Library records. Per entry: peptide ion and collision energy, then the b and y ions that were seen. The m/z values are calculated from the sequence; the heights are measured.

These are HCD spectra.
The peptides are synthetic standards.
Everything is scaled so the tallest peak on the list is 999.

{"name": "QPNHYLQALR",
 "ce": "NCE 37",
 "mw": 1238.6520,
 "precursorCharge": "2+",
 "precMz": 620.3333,
 "mz_values": [175.12, 226.12, 288.20, 359.24, 450.76, 487.30, 507.78, 556.30, 600.38, 753.37, 763.45, 900.51, 1014.55],
 "intensity_values": [669, 30, 100, 230, 210, 400, 60, 50, 879, 30, 999, 320, 589],
 "ion": ["y1", "b2", "y2", "y3", "y7²⁺", "y4", "y8²⁺", "y9²⁺", "y5", "b6", "y6", "y7", "y8"]}

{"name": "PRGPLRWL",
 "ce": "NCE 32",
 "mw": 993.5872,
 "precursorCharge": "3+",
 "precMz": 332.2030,
 "mz_values": [127.58, 132.10, 156.09, 254.16, 311.18, 339.21, 449.27, 474.28, 521.32, 587.37, 684.42, 741.44],
 "intensity_values": [360, 320, 240, 410, 609, 829, 230, 999, 230, 629, 80, 100],
 "ion": ["b2²⁺", "y1", "b3²⁺", "b2", "b3", "b6²⁺", "y7²⁺", "y3", "b5", "y4", "y5", "y6"]}

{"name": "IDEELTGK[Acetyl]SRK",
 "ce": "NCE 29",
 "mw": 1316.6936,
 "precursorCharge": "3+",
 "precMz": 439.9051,
 "mz_values": [147.11, 229.12, 303.21, 309.19, 359.71, 390.25, 416.26, 480.78, 487.20, 545.30, 560.35, 602.81, 617.37, 718.42, 831.50, 960.55],
 "intensity_values": [10, 100, 10, 40, 130, 90, 170, 160, 40, 290, 50, 999, 350, 500, 180, 70],
 "ion": ["y1", "b2", "y2", "y5²⁺", "y6²⁺", "y3", "y7²⁺", "y8²⁺", "b4", "y9²⁺", "y4", "y10²⁺", "y5", "y6", "y7", "y8"]}

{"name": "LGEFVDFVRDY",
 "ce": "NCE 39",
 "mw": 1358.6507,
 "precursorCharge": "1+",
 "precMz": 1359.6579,
 "mz_values": [171.11, 182.08, 297.11, 300.16, 447.22, 453.21, 546.29, 552.28, 661.32, 699.35, 808.39, 814.37, 913.44, 1060.51, 1063.56, 1178.58],
 "intensity_values": [440, 20, 50, 999, 300, 130, 50, 90, 110, 589, 30, 40, 20, 50, 50, 40],
 "ion": ["b2", "y1", "y2", "b3", "b4", "y3", "b5", "y4", "b6", "y5", "b7", "y6", "y7", "y8", "b9", "b10"]}

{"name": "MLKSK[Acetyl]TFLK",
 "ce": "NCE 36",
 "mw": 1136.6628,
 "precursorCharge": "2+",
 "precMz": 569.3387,
 "mz_values": [147.11, 245.13, 260.20, 366.21, 373.23, 407.27, 447.28, 460.26, 503.82, 508.31, 630.36, 678.42, 731.41, 765.45, 878.48, 893.55, 1006.63],
 "intensity_values": [490, 130, 190, 20, 10, 150, 430, 80, 140, 230, 30, 180, 70, 999, 90, 789, 180],
 "ion": ["y1", "b2", "y2", "b6²⁺", "b3", "y3", "y7²⁺", "b4", "y8²⁺", "y4", "b5", "y5", "b6", "y6", "b7", "y7", "y8"]}

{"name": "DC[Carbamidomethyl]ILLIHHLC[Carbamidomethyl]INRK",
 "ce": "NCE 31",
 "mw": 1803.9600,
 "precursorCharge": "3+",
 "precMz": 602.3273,
 "mz_values": [147.11, 276.06, 389.15, 417.26, 470.76, 502.23, 539.29, 595.83, 615.32, 652.37, 690.37, 708.92, 765.46, 803.46, 845.47, 940.51, 1002.52, 1077.57, 1190.66],
 "intensity_values": [111, 638, 180, 28, 139, 83, 444, 305, 14, 513, 125, 999, 666, 153, 14, 222, 28, 97, 14],
 "ion": ["y1", "b2", "b3", "y3", "y7²⁺", "b4", "y8²⁺", "y9²⁺", "b5", "y10²⁺", "y5", "y11²⁺", "y12²⁺", "y6", "y13²⁺", "y7", "b8", "y8", "y9"]}

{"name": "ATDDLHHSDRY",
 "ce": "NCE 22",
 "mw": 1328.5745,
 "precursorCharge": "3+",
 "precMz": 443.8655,
 "mz_values": [173.09, 338.18, 339.15, 407.68, 464.23, 521.74, 540.24, 579.25, 629.78, 677.30],
 "intensity_values": [120, 10, 20, 40, 60, 100, 30, 999, 480, 40],
 "ion": ["b2", "y2", "y5²⁺", "y6²⁺", "y7²⁺", "y8²⁺", "y4", "y9²⁺", "y10²⁺", "y5"]}

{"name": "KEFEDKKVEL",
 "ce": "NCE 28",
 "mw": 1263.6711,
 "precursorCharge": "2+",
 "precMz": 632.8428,
 "mz_values": [258.14, 261.14, 360.21, 405.21, 453.24, 488.31, 502.77, 504.27, 534.26, 567.30, 568.80, 616.40, 649.28, 731.43, 777.38, 860.47, 905.47, 1004.54, 1007.54, 1136.58],
 "intensity_values": [80, 110, 50, 70, 80, 100, 360, 70, 50, 999, 140, 170, 200, 140, 240, 150, 250, 310, 490, 330],
 "ion": ["b2", "y2", "y3", "b3", "b7²⁺", "y4", "b8²⁺", "y8²⁺", "b4", "b9²⁺", "y9²⁺", "y5", "b5", "y6", "b6", "y7", "b7", "b8", "y8", "y9"]}

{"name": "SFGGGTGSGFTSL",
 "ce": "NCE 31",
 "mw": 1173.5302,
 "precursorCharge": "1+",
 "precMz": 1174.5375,
 "mz_values": [219.13, 235.11, 292.13, 320.18, 349.15, 406.17, 467.25, 507.22, 524.27, 564.24, 611.30, 651.27, 668.33, 708.29, 769.37, 826.39, 855.36, 883.42, 940.44, 956.41, 1043.44],
 "intensity_values": [571, 371, 742, 999, 771, 285, 257, 771, 171, 742, 257, 514, 685, 628, 371, 314, 742, 257, 485, 314, 228],
 "ion": ["y2", "b2", "b3", "y3", "b4", "b5", "y4", "b6", "y5", "b7", "y6", "b8", "y7", "b9", "y8", "y9", "b10", "y10", "y11", "b11", "b12"]}